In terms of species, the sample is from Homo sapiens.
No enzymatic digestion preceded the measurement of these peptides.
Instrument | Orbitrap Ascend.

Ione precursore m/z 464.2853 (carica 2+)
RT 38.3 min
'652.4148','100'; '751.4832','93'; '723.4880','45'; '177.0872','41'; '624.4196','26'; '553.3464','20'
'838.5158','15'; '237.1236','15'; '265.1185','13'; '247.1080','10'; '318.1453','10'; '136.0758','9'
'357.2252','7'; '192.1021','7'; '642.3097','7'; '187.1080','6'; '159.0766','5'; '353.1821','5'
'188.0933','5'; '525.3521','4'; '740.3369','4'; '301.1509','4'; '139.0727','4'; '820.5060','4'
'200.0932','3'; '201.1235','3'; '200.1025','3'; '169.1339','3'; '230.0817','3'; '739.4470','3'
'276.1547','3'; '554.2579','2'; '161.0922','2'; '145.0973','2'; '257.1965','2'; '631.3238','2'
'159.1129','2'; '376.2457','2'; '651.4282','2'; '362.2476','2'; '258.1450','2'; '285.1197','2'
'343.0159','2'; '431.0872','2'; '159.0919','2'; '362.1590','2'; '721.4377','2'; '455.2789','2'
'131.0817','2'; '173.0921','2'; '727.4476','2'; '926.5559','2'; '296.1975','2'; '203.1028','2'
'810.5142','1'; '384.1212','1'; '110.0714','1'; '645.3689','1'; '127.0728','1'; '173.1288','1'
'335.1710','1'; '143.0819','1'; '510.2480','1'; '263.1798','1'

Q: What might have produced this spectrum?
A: VTRPVVVSA
Confidence in the match: 0.99

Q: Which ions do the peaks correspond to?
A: b6+ at 652.4148 | b7+ at 751.4832 | a7+ at 723.4880 | y2+ at 177.0872 | a6+ at 624.4196 | b5+ at 553.3464 | b8+ at 838.5158 | b3+ at 357.2252 | internal-VS at 187.1080 | y2-H2O+ at 159.0766 | a5+ at 525.3521 | b8-H2O+ at 820.5060 | b2+ at 201.1235 | y3+ at 276.1547 | internal-VS-CO at 159.1129 | b7++ at 376.2457 | y3-H2O+ at 258.1450 | p-H2O++ at 455.2789 | y7+ at 727.4476 | internal-PVV at 296.1975 | a2+ at 173.1288

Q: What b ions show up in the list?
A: b2, b3, b5, b6, b7 and b8.

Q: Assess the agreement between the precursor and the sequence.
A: A theoretical m/z of 464.2847 puts the error at +1.2 ppm.